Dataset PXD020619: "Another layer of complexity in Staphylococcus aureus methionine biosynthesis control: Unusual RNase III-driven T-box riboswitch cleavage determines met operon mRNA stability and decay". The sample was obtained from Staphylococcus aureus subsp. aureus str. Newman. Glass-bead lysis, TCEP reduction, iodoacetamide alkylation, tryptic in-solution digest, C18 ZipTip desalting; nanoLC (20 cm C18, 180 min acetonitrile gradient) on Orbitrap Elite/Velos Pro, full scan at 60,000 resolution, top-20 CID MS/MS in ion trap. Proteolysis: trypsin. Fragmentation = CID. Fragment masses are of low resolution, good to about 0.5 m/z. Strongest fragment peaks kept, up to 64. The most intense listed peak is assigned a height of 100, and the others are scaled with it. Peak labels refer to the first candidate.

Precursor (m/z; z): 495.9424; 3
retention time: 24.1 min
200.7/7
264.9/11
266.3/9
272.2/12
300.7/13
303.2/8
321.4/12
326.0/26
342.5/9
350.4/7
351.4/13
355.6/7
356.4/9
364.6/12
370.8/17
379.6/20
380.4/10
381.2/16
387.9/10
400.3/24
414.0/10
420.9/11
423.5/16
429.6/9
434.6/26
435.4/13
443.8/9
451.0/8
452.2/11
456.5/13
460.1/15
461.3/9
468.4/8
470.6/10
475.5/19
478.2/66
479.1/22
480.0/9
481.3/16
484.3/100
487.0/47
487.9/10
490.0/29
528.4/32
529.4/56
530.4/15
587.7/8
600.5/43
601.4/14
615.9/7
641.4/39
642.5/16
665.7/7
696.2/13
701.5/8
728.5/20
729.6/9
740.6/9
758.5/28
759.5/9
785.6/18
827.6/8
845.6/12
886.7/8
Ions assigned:
200.7  y3++
264.9  b4++
272.2  y2
300.7  y5++
321.4  b5++
351.4  y6++
400.3  y3
423.5  y8++
443.8  b8++
490.0  parent-H2O+++
528.4  b4
529.4  y4
530.4  y4 13C
587.7  y11++
600.5  y5
601.4  y5 13C
641.4  b5
642.5  b5 13C
665.7  y12++
701.5  y6
728.5  b6
729.6  b6 13C
758.5  y7
759.5  y7 13C
827.6  y8-H2O
845.6  y8
886.7  b8
Candidates, best first:
1. [Carbamidomethyl]-VRTNLSGTAEKPR, probability 80%